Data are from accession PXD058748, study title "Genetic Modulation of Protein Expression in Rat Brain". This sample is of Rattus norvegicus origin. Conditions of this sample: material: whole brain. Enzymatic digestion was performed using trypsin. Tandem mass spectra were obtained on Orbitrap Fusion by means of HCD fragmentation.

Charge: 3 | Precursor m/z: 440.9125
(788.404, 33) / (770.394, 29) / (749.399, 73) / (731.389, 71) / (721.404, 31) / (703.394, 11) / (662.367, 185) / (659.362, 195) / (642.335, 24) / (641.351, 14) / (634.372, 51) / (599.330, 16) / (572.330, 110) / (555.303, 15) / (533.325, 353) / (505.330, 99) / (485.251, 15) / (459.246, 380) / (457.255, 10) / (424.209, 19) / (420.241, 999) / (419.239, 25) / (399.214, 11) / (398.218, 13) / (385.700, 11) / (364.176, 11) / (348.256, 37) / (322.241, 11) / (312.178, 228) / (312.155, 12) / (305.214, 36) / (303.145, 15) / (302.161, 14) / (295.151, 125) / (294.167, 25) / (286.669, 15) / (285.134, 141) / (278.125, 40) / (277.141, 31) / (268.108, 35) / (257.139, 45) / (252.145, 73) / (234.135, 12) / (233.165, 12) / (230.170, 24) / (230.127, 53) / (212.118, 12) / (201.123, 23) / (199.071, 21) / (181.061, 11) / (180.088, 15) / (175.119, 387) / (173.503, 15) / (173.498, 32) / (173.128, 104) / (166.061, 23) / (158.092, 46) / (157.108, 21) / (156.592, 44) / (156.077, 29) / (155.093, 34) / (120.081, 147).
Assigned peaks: 175.119 y1 +R | 312.178 y2 +H | 156.592 y2^2 | 459.246 y3 +F | 230.127 y3^2 | 572.330 y4 +L | 286.669 y4^2 | 659.362 y5 +S | 788.404 y6 +E | 420.241 b1 +[TMTpro]-D | 533.325 b2 +L | 662.367 b3 +E | 749.399 b4 +S | 157.108 y1-H2O | 158.092 y1-NH3 | 294.167 y2-H2O | 295.151 y2-NH3 | 555.303 y4-NH3 | 641.351 y5-H2O | 642.335 y5-NH3 | 770.394 y6-H2O | 385.700 y6-H2O^2 | 731.389 b4-H2O | 505.330 a2 | 634.372 a3 | 721.404 a4 | 173.128 internal-SL-CO | 201.123 internal-SL | 257.139 internal-FH-CO | 285.134 internal-FH | 398.218 internal-LFH | 485.251 internal-SLFH | 120.081 Imm-F | 305.214 intact tag
Interpretation: [TMTpro]-DLESLFHR
Conf.: 99%
Runners-up: none
Mods: a TMTpro tag on the N-terminus; Molecular formula: C53[13C]7H94N14[15N]2O17; Monoisotopic mass: 1319.7158 Da; Backbone bonds with an ion: 7 of 7; Species: Rattus norvegicus; Residues whose order the peaks leave open: none